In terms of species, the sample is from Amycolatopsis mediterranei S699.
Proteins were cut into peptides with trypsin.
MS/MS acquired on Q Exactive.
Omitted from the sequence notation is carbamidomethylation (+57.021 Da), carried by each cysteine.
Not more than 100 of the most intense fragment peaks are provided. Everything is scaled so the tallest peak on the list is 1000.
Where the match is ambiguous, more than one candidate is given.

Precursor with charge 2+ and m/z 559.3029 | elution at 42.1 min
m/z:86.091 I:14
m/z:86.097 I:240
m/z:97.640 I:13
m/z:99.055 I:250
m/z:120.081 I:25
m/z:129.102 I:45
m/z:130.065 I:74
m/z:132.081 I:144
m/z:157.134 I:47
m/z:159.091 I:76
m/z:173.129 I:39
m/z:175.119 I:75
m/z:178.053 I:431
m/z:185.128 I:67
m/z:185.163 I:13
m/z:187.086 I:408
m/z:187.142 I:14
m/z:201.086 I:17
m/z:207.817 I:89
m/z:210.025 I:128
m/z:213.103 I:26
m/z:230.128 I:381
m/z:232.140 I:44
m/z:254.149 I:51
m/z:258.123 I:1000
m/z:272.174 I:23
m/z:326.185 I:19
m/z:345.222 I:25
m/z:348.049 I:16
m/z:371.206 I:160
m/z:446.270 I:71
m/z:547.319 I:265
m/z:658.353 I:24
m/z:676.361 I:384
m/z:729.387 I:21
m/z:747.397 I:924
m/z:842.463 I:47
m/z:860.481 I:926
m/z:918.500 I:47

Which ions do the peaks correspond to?
175.119 -> y1 +R; 232.140 -> y2 +G; 345.222 -> y3 +L; 446.270 -> y4 +T; 547.319 -> y5 +T; 676.361 -> y6 +E; 747.397 -> y7 +A; 860.481 -> y8 +L; 258.123 -> b2 +AW; 371.206 -> b3 +L; 658.353 -> y6-18; 729.387 -> y7-18; 842.463 -> y8-18; 230.128 -> a2; 157.134 -> internal LA-28; 185.128 -> internal LA; 201.086 -> internal AE; 86.097 -> imm(L/I); 159.091 -> imm(W)

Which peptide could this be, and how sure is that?
AWLAETTLGR 0.99

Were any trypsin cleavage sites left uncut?
No missed cleavages.

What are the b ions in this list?
b2 and b3.

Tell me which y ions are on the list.
y1, y2, y3, y4, y5, y6, y7 and y8.

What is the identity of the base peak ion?
m/z 258.123 is labelled b2, which refers to the first 2 residues (AW), charge 1+.